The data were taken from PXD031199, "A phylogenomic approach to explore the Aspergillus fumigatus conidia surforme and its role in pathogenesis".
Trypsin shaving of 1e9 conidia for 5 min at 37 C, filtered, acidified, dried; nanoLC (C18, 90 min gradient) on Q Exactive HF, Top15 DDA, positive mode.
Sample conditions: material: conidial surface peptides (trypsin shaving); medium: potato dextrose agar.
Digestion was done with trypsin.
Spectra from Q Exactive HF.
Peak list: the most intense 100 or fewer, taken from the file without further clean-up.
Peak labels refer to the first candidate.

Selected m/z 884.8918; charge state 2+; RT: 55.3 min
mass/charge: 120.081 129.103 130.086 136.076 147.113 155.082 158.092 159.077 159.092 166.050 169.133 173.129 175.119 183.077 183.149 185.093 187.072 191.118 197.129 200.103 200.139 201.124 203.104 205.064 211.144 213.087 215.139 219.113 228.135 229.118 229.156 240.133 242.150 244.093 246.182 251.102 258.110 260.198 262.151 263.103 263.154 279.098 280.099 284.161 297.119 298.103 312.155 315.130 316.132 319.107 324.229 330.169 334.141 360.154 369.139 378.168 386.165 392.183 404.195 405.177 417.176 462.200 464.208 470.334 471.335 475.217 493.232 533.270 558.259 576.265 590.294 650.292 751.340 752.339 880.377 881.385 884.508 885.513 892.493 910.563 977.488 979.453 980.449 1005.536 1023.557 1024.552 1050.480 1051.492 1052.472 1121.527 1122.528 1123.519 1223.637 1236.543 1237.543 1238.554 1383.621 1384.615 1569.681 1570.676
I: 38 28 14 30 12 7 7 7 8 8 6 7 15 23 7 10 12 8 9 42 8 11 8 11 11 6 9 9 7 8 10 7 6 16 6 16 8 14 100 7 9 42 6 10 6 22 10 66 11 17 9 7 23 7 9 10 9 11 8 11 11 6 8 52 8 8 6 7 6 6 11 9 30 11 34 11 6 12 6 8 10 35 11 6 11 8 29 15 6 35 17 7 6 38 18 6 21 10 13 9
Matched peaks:
  262.151 y2
  315.130 b3
  200.103 b2
  1236.543 y11
  120.081 immonium F
  979.453 y8
  1121.527 y10
  880.377 y7
  751.340 y6
  1050.480 y9
  334.141 internal DAF
  183.077 b2-NH3
  298.103 b3-NH3
  1383.621 y12
  1237.543 y11 13C
  1122.528 y10 13C
  244.093 internal QD
  175.119 y1
  1051.492 y9 13C
  1569.681 y14
  187.072 internal DA
  201.124 internal VE-CO
  405.177 internal AFDA
  980.449 y8 13C
  881.385 y7 13C
  417.176 internal ETW
  316.132 b3 13C
  752.339 y6 13C
  312.155 internal VET-H2O
  1384.615 y12 13C
  650.292 y5
  263.154 y2 13C
  386.165 b4
  219.113 internal AF
  1570.676 y14 13C
  369.139 b4-NH3
  191.118 internal AF-CO
  159.092 immonium W
  464.208 y4
  258.110 internal DAA
  229.118 internal VE
  263.103 internal FD
  360.154 y3-NH3
  330.169 internal VET
  159.077 internal DA-CO
  158.092 y1-NH3
  297.119 b3-H2O
  1238.554 y11 13C2
  242.150 internal AAV
  462.200 internal QDAF
Likeliest peptide: AQDAFDAAVETWSDSR (99%)
Modifications: none | Molecular formula: C75H109N21O29 | Monoisotopic mass: 1767.7700 Da | Precursor mass error: -0.5 ppm | Bonds covered: 13 of 15 | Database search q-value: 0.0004 | Neutral mass: 1767.769 Da